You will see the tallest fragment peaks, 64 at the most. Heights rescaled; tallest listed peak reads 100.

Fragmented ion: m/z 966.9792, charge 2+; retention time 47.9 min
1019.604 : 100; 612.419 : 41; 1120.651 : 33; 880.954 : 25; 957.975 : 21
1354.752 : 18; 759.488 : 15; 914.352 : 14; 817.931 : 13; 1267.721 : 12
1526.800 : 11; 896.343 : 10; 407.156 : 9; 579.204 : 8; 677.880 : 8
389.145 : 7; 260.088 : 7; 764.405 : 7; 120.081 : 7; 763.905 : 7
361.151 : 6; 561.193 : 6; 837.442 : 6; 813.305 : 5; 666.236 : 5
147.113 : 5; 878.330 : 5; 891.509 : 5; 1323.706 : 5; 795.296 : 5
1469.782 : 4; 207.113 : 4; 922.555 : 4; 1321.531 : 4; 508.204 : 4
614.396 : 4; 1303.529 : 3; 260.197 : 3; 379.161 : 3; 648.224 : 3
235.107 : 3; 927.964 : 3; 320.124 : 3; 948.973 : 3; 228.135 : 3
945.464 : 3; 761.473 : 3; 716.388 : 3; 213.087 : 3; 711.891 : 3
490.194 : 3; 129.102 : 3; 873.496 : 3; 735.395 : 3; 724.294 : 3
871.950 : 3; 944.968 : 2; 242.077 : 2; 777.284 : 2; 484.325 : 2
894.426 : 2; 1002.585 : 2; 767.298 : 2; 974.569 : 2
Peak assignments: 147.113 [y(1)]; 260.197 [y(2)]; 612.419 [y(5)]; 759.488 [y(6)]; 922.555 [y(7)]; 1019.604 [y(8)]; 1120.651 [y(9)]; 1267.721 [y(10)]; 1354.752 [y(11)]; 677.880 [y(11)++]; 1469.782 [y(12)]; 735.395 [y(12)++]; 1526.800 [y(13)]; 763.905 [y(13)++]; 837.442 [y(14)++]; 880.954 [y(15)++]; 260.088 [b(3)]; 407.156 [b(4)]; 579.204 [b(6)]; 666.236 [b(7)]; 813.305 [b(8)]; 914.352 [b(9)]; 1321.531 [b(12)]; 129.102 [y(1)-H2O]; 1002.585 [y(8)-NH3]; 871.950 [y(15)-H2O++]; 242.077 [b(3)-H2O]; 389.145 [b(4)-H2O]; 561.193 [b(6)-H2O]; 648.224 [b(7)-H2O]; 795.296 [b(8)-H2O]; 896.343 [b(9)-H2O]; 1303.529 [b(12)-H2O]; 379.161 [a(4)]; 957.975 [p-H2O++]; 207.113 [SF-CO internal]; 235.107 [SF internal]; 320.124 [FGD internal]; 120.081 [F immonium]; 764.405 [y(13)++ isotope]
Best match: GDSFGDSFTPYFPRVLK
Confidence: 99%
PTMs: none; Molecular formula: C91H129N21O26; Precursor error: +1.1 ppm; Matched intensity: 83%; Stretches of unproven order: G1-D2, P13-V15

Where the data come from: Recorded for this sample: run type: standard. Dissociation method: HCD. These are synthetic peptides, not a digest.